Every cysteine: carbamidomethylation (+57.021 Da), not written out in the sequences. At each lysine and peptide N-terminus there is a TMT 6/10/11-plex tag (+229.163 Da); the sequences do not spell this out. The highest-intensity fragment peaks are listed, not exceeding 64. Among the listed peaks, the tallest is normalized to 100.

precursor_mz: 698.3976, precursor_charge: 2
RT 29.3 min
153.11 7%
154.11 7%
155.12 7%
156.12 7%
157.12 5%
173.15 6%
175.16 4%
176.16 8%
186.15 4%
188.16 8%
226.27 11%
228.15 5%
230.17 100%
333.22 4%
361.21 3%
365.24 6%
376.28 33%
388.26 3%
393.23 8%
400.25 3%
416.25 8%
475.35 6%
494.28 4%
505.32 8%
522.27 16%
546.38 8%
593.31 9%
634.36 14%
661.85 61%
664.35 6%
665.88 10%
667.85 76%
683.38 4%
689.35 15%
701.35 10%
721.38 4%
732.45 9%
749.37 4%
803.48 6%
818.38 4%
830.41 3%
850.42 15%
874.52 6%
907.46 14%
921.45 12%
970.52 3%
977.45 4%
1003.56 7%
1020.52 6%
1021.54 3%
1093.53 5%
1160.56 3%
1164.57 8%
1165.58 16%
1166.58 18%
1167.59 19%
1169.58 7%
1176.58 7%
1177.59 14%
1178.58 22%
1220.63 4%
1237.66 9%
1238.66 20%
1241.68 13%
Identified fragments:
- cleaved tag, 230.17
- a1, 365.24
- y1, 376.28
- b1, 393.23
- y2, 475.35
- a2, 494.28
- b2, 522.27
- y3, 546.38
- b3, 593.31
- b4, 664.35
- b5, 721.38
- y5, 732.45
- y6, 803.48
- b6, 850.42
- y7, 874.52
- b7, 921.45
- y8, 1003.56
- b8, 1020.52
Best match: YEAAGEAVK, probability 99%
Modifications: only the fixed ones
Elemental formula: C57[13C]8H104N12[15N]2O19
Monoisotopic mass: 1394.7811 Da
Matched intensity: 34%
Bonds covered: 8 of 8
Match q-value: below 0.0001
Neutral mass: 1394.781 Da
Order not fixed by the main ion series: none

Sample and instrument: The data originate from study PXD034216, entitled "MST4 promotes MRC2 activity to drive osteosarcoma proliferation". The sample originates from Homo sapiens. The sample: strain: SaOS-2; material: osteosarcoma cells; tmt mix: MST4 overexpression and empty vector control, three replicates each. Peptides were generated by digestion with trypsin. Instrument and fragmentation method: Orbitrap Fusion, HCD.